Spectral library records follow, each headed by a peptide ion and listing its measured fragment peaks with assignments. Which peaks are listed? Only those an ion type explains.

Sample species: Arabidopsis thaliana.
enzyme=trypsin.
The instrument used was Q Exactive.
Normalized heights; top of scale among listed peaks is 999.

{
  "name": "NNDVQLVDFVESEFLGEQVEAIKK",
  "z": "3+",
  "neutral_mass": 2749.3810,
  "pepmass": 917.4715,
  "moz": [344.122, 443.195, 554.216, 571.246, 588.373, 687.443, 803.924, 815.498, 853.462, 984.505, 1001.565, 1034.041, 1090.569, 1114.642, 1146.096, 1154.606, 1261.700, 1390.778, 1477.787, 1606.848, 1705.872, 1967.977],
  "I": [402, 92, 54, 63, 97, 71, 59, 61, 72, 195, 821, 280, 176, 199, 153, 131, 514, 160, 451, 999, 269, 782],
  "assignment": ["b3", "b4", "b5-NH3", "b5", "y5", "y6", "y14^2+", "y7", "y15^2+", "y17^2+", "y9", "y18^2+", "y19^2+", "y10", "y20-NH3^2+", "y20^2+", "y11", "y12", "y13", "y14", "y15", "y17"]
}
Probability correct: 99%

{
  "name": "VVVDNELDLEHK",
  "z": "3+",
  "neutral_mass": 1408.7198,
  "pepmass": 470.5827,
  "moz": [458.190, 499.250, 526.302, 556.769, 606.305, 641.329, 754.411, 883.453, 997.495, 1095.500, 1112.525],
  "I": [169, 198, 332, 362, 274, 749, 653, 343, 605, 358, 999],
  "assignment": ["VDNE internal", "y8^2+", "y4", "y9^2+", "y10^2+", "y5", "y6", "y7", "y8", "y9-NH3", "y9"]
}
Probability correct: 99%